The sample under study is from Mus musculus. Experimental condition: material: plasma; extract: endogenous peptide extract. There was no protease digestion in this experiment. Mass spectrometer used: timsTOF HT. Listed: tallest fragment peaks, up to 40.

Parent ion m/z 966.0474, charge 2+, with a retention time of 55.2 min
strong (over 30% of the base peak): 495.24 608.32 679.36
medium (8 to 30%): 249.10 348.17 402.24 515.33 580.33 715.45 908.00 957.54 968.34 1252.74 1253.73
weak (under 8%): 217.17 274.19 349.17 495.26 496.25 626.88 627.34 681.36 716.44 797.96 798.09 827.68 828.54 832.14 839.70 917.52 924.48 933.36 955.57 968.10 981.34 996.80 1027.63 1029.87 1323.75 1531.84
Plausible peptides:
1. [-17.0265]-QHVFLAPQQALSLLQRV, probability 99%
Matched intensity: 73%; Bond coverage: 11 of 16; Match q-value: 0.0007; From protein: Prothrombin (F2, P19221); Protein positions: 25-41; Organism: Mus musculus; Observed mass: 1930.080 Da
Ion assignments: 274.19 -> y2; 402.24 -> y3; 515.33 -> y4; 715.45 -> y6; 828.54 -> y7; 1027.63 -> y9; 1252.74 -> y11; 626.88 -> y11^2; 1323.75 -> y12; 249.10 -> b2; 348.17 -> b3; 495.24 -> b4; 608.32 -> b5; 679.36 -> b6; 580.33 -> a5; 957.54 -> precursor-NH3^2